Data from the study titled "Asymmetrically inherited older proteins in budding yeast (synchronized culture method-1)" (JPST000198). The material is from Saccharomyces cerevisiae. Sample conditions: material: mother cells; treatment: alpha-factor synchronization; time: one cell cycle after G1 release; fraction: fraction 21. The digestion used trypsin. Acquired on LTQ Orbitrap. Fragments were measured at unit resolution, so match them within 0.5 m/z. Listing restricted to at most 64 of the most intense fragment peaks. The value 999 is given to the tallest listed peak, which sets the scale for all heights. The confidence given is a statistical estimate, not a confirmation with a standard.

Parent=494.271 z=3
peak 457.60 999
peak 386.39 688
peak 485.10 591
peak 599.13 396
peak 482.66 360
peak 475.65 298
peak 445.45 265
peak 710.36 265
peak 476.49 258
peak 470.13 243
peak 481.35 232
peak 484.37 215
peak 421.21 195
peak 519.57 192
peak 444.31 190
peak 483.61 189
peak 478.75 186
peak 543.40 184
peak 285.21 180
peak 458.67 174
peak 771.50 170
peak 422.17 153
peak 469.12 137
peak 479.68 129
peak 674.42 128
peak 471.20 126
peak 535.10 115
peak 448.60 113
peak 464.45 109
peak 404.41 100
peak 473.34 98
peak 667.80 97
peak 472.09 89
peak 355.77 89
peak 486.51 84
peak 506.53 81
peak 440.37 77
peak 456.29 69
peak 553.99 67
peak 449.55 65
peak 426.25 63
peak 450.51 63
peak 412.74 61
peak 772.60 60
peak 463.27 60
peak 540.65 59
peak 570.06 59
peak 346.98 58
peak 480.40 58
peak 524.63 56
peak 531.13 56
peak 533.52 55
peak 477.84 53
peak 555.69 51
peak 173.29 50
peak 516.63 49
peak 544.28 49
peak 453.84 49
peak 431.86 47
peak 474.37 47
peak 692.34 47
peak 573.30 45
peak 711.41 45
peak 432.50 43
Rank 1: FHKPEAPMVPVTK
Estimated confidence: secure, 99%
Formula: C69H109N17O17S | Monoisotopic mass: 1479.7908 Da | Matched intensity: 32% | Source protein: Eisosome protein SEG1 (SEG1, Q04279) | Taxon: Saccharomyces cerevisiae | Precursor neutral mass: 1479.791 Da
Ion assignments:
444.31	y4
543.40	y5
674.42	y6
771.50	y7
386.39	y7++
486.51	y9++
535.10	y10++
599.13	y11++
285.21	b2
710.36	b6
355.77	b6++
404.41	b7++
519.57	b9++
692.34	b6-H2O
667.80	b12++ or y12++
544.28	y5 isotope
711.41	b6 isotope
772.60	y7 isotope